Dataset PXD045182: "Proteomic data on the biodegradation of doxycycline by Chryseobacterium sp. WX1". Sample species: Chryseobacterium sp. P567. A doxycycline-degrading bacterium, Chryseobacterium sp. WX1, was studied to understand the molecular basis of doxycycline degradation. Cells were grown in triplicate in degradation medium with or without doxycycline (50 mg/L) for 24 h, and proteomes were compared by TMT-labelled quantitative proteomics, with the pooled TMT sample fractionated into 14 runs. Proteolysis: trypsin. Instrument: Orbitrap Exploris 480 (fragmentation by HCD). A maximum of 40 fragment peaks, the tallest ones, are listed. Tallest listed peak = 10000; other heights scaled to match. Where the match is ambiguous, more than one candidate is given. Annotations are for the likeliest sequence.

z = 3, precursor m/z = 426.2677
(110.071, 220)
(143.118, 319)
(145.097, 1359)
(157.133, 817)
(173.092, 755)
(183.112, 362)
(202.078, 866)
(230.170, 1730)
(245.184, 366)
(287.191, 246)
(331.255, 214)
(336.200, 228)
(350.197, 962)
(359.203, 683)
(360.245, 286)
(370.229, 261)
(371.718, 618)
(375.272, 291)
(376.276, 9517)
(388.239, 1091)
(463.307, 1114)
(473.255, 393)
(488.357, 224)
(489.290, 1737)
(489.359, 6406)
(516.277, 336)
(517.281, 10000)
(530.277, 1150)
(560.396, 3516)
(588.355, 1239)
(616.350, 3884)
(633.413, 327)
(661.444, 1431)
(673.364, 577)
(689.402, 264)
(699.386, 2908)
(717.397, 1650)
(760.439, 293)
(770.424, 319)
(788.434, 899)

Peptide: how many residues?
The peptide is 8 residues long.

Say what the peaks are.
376.276 → y1 +K[TMT6plex]
489.359 → y2 +L
245.184 → y2^2+
560.396 → y3 +A
661.444 → y4 +T
287.191 → b1 +[TMT6plex]-G
388.239 → b2 +T
517.281 → b3 +E
616.350 → b4 +V
717.397 → b5 +T
788.434 → b6 +A
370.229 → b2-18
699.386 → b5-18
770.424 → b6-18
360.245 → a2
489.290 → a3
588.355 → a4
689.402 → a5
760.439 → a6
145.097 → internal TA-28
173.092 → internal TA
230.170 → whole tag

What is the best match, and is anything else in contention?
[TMT6plex]-GTEVTALK[TMT6plex]
Confidence: 0.99

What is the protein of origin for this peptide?
DNA-directed RNA polymerase subunit beta' (rpoC, A0A1Z3W9B4, Chryseobacterium indologenes), residues 826 to 833 (shared; other genes: 1).

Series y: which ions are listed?
y1, y2, y3 and y4.